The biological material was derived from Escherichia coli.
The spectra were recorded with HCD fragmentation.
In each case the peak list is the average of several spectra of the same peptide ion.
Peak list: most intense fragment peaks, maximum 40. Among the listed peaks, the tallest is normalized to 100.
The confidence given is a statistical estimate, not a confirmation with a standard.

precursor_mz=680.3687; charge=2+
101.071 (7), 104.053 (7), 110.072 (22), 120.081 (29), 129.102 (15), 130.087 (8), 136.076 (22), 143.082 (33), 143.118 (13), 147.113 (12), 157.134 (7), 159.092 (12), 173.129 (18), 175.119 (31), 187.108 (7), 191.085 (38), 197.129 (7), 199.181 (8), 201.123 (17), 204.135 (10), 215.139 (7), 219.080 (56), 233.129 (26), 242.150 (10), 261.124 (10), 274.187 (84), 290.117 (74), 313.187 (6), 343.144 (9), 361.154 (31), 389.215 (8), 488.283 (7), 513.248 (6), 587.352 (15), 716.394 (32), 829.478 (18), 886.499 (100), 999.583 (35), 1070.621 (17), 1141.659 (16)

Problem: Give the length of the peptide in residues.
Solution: 13 amino acid residues.

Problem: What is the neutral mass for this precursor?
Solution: First m/z − 1.00728, then × 2: 1358.723 Da.

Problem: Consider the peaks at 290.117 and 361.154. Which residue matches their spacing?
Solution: The gap equals 71.037 and corresponds to alanine (A), which has a residue mass of 71.037.

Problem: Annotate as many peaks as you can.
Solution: 175.119 (y1); 274.187 (y2); 389.215 (y3); 488.283 (y4); 587.352 (y5); 716.394 (y6); 829.478 (y7); 886.499 (y8); 999.583 (y9); 1070.621 (y10); 1141.659 (y11); 219.080 (b2); 290.117 (b3); 361.154 (b4); 343.144 (b4-H2O); 513.248 (b6-H2O); 191.085 (a2); 143.082 (int(AA)); 242.150 (int(ALG)); 313.187 (int(AALG)); 104.053 (imm(M))

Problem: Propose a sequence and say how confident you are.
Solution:
#1 SMAALGIEVVDVR | secure

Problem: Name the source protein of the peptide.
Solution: Modulator of FtsH protease HflC (hflC, P0ABC3), residues 197 to 209.